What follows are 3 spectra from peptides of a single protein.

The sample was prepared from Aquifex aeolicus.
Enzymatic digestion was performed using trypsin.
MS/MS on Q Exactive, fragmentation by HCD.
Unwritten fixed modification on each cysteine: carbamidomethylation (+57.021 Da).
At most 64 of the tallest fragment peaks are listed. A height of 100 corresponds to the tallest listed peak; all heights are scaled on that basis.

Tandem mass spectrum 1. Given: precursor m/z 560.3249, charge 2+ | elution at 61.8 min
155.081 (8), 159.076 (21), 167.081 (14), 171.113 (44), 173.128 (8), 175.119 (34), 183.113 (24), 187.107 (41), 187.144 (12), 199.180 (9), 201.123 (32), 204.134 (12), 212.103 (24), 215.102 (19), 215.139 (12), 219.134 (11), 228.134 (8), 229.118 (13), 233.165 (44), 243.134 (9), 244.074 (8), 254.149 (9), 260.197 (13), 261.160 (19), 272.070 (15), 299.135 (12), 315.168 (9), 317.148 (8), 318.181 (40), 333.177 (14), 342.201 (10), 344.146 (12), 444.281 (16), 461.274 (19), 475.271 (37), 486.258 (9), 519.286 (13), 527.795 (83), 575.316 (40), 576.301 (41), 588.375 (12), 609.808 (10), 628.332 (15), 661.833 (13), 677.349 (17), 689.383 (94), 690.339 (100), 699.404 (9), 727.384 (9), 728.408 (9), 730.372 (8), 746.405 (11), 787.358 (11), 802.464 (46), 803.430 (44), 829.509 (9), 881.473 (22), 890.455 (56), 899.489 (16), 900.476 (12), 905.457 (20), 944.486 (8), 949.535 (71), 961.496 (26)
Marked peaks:
- y_6, 689.383
- y_8, 949.535
- y_7, 802.464
- b_2, 171.113
- y_2-NH3, 187.107
- y_5, 576.301
- b_3, 318.181
- y_8^2+, 475.271
- y_4, 461.274
- b_8-NH3, 899.489
- y_3, 333.177
- y_2, 204.134
- IID internal, 342.201
- y_3-H2O, 315.168
- IDKE internal, 486.258
Top candidate: AVFIIDKEGK
Confidence: confident, 99%
Alternative assignments: none close

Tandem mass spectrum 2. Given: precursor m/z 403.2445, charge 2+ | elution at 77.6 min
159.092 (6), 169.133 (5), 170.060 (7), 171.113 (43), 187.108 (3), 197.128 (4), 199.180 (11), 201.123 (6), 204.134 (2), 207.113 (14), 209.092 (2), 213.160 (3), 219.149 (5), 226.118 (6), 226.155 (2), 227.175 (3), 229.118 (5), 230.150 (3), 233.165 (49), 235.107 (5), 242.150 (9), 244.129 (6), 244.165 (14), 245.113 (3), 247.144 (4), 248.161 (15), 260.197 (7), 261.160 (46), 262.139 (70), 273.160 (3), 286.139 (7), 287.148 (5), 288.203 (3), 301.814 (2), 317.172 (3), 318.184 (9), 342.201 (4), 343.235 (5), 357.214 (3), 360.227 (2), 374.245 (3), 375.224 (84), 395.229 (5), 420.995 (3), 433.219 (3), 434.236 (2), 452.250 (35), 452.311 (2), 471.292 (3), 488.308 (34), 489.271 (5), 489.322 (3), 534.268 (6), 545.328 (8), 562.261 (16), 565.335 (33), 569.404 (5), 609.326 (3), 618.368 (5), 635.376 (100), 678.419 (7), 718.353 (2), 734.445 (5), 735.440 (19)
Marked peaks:
- y_5, 635.376
- y_3, 375.224
- y_2, 262.139
- FI-CO internal, 233.165
- FI internal, 261.160
- b_2, 171.113
- y_4, 488.308
- II-CO internal, 199.180
- b_3, 318.184
- y_2-H2O, 244.129
- ID-CO internal, 201.123
- y_6, 734.445
- ID internal, 229.118
- FIID internal, 489.271
- VF-CO internal, 219.149
- IID internal, 342.201
- VF internal, 247.144
- y_3-H2O, 357.214
- FII internal, 374.245
- y_2-NH3, 245.113
- II internal, 227.175
- VFI internal, 360.227
Top candidate: AVFIIDK
Confidence: confident, 98%
Alternative assignments: none close

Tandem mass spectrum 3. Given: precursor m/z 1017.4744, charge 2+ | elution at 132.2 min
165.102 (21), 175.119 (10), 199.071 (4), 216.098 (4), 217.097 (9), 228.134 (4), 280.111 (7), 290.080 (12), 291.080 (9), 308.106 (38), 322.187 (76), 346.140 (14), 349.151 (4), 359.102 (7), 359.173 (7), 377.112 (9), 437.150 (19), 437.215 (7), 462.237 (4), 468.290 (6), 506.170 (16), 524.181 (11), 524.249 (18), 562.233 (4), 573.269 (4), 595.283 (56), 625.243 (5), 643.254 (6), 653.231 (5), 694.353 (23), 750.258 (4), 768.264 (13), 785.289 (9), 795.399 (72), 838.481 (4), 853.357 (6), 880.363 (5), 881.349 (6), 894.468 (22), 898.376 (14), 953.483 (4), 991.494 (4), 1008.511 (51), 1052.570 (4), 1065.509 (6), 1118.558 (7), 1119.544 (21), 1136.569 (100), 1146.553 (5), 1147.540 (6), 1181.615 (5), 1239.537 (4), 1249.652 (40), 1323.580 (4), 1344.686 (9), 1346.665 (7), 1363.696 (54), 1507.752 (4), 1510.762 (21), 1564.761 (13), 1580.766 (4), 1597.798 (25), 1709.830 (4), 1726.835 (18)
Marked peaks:
- y_10, 1136.569
- y_2, 322.187
- y_7, 795.399
- y_5, 595.283
- y_12, 1363.696
- y_9, 1008.511
- y_11, 1249.652
- b_2, 308.106
- y_14, 1597.798
- y_6, 694.353
- y_8, 894.468
- y_10-NH3, 1119.544
- y_13, 1510.762
- b_3, 437.150
- y_15, 1726.835
- y_4, 524.249
- b_4-H2O, 506.170
- b_7, 898.376
- b_6-NH3, 768.264
- CE internal, 290.080
- b_4, 524.181
- y_1, 175.119
- CES internal, 377.112
- b_6, 785.289
- CES-H2O internal, 359.102
- a_2, 280.111
- y_12-NH3, 1346.665
- y_3, 437.215
- y_10-H2O, 1118.558
- b_7-NH3, 881.349
- b_7-H2O, 880.363
- b_10, 1239.537
- SFN internal, 349.151
- y_14-NH3, 1580.766
- SFNI internal, 462.237
- NI internal, 228.134
Top candidate: FCESFNIQNVTVASDFR
Confidence: confident, 99%
Alternative assignments: none close

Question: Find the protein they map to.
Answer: Thiol peroxidase (tpx, O66780).

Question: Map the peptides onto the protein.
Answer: FCESFNIQNVTVASDFR (94-110), AVFIIDK (133-139), AVFIIDKEGK (133-142).

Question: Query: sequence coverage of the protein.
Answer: 16%, that is 27 of 169 residues.